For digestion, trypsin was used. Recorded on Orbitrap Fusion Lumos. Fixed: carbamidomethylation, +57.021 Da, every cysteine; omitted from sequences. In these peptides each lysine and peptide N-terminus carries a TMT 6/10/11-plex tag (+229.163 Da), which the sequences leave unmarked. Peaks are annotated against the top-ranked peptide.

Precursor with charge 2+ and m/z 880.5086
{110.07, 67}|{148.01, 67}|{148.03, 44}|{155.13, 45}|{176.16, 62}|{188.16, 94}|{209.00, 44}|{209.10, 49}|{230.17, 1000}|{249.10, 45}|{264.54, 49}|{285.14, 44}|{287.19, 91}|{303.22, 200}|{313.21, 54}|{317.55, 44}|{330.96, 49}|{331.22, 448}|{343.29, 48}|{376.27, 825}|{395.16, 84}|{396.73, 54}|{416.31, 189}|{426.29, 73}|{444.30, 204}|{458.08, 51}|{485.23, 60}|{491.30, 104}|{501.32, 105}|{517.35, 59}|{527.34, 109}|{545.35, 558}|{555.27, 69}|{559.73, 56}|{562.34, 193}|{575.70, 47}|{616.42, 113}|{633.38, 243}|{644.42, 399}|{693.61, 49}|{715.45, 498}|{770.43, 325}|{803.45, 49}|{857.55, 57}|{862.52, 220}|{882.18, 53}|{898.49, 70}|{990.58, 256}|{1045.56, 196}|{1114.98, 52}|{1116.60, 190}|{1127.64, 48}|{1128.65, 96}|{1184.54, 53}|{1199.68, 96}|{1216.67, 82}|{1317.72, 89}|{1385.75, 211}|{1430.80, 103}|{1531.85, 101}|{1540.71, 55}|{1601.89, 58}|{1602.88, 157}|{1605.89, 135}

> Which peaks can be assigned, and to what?
immonium H 110.07, internal HA 209.10, tag ion 230.17, a1 303.22, b1 331.22, y1 376.27, internal HAAD 395.16, a2 416.31, b2-H2O 426.29, b2 444.30, y2 491.30, a3 517.35, b3-H2O 527.34, b3 545.35, y3 562.34, a4 616.42, y4 633.38, b4 644.42, b5 715.45, y5 770.43, b6 862.52, y6 898.49, b7 990.58, y7 1045.56, y8 1116.60, b8 1127.64

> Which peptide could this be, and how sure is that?
TITVAFQHAADK
Match probability: 0.99

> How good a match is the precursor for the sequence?
Error -0.4 ppm vs. calculated m/z 880.5090.